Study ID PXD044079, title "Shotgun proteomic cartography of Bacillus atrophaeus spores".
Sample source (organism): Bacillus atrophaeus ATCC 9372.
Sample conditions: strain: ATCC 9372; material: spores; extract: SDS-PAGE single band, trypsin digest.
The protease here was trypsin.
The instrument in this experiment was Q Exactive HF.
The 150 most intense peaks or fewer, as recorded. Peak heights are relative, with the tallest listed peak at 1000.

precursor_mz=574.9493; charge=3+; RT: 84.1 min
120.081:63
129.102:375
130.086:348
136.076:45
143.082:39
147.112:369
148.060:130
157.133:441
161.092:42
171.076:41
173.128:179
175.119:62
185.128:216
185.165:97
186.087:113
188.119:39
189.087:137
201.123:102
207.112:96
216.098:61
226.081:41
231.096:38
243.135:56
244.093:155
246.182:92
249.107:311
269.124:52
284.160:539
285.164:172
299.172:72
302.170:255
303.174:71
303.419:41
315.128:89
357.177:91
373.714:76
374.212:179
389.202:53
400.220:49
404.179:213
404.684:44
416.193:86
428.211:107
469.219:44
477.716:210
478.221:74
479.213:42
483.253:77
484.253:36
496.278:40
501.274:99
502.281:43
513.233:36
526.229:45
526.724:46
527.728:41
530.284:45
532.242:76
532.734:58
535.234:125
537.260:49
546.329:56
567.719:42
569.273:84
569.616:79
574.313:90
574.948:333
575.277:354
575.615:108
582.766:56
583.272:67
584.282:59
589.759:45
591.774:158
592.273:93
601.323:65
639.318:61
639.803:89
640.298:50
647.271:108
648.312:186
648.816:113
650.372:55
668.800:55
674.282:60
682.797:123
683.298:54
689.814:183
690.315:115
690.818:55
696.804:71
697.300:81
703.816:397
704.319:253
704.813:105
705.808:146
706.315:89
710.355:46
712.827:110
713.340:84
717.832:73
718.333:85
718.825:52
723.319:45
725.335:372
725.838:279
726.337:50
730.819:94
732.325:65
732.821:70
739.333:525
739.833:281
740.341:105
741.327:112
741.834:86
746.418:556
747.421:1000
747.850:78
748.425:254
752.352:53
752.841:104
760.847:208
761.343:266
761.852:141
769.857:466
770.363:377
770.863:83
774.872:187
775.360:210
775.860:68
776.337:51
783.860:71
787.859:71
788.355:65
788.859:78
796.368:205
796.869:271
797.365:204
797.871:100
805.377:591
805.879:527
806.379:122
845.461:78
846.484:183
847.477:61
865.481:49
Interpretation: LANEILDAANNTGAAVK and a calcium ion in place of two protons (+37.947 Da), position not fixed by the fragments
Match confidence: 90%
Observed mass: 1721.826 Da
Identified fragments:
147.112 → y1
246.182 → y2
546.329 → y6
845.461 → y9
535.234 → y11(2+)
591.774 → y12(2+)
648.312 → y13(2+)
712.827 → y14(2+)
769.857 → y15(2+)
805.377 → y16(2+)
185.128 → b2
299.172 → b3
428.211 → b4
129.102 → y1-H2O
130.086 → y1-NH3
526.229 → y11-H2O(2+)
526.724 → y11-NH3(2+)
582.766 → y12-H2O(2+)
583.272 → y12-NH3(2+)
639.318 → y13-H2O(2+)
639.803 → y13-NH3(2+)
760.847 → y15-H2O(2+)
761.343 → y15-NH3(2+)
796.368 → y16-H2O(2+)
796.869 → y16-NH3(2+)
157.133 → a2
400.220 → a4
569.273 → p-NH3(3+)
574.948 → p(3+)
315.128 → internal ANE
357.177 → internal NEI
575.277 → p(3+) 13C
575.615 → p(3+) 13C2
592.273 → y12(2+) 13C
648.816 → y13(2+) 13C
761.852 → y15-NH3(2+) 13C
770.363 → y15(2+) 13C
770.863 → y15(2+) 13C2
797.365 → y16-NH3(2+) 13C
797.871 → y16-NH3(2+) 13C2
805.879 → y16(2+) 13C
806.379 → y16(2+) 13C2